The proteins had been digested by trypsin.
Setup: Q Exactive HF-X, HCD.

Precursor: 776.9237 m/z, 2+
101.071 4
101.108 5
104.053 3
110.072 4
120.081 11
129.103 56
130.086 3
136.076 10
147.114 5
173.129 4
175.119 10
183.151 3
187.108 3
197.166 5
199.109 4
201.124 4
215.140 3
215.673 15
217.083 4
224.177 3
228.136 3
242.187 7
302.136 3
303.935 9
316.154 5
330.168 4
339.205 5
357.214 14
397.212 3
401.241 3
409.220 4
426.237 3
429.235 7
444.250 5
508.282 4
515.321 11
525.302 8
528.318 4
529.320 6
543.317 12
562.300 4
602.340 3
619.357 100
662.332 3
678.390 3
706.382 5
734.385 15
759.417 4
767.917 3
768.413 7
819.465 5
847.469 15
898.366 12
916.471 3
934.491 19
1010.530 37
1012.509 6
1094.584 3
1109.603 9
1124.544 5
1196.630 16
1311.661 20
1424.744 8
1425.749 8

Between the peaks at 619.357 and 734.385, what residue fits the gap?
Measured gap 115.028 versus residue mass 115.027: a match to aspartate (D).

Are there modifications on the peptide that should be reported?
Modifications to report: none.

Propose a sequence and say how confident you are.
  KLDSVYLDPLAYR | secure

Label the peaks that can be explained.
a1 (101.108), imm. Y (136.076), y1 (175.119), internal SV (187.108), b2-H2O (224.177), b2 (242.187), internal DSV (302.136), internal LDS (316.154), b3-H2O (339.205), b3 (357.214), internal DPLA (397.212), y3 (409.220), b4-H2O (426.237), b4 (444.250), a5 (515.321), b5-H2O (525.302), b5 (543.317), y5 (619.357), b6 (706.382), y6 (734.385), precursor-H2O²⁺ (767.917), precursor-NH3²⁺ (768.413), b7 (819.465), y7 (847.469), b8-H2O (916.471), b8 (934.491), y8 (1010.530), y9 (1109.603), y10 (1196.630), y11 (1311.661), y12 (1424.744), y12 iso1 (1425.749)

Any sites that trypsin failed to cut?
It contains 1, located after K1.

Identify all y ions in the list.
y1, y3, y5, y6, y7, y8, y9, y10, y11 and y12.

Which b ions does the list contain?
b2, b3, b4, b5, b6, b7 and b8.

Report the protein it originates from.
Gasdermin-E (Gsdme, Q9Z2D3), residues 249 to 261.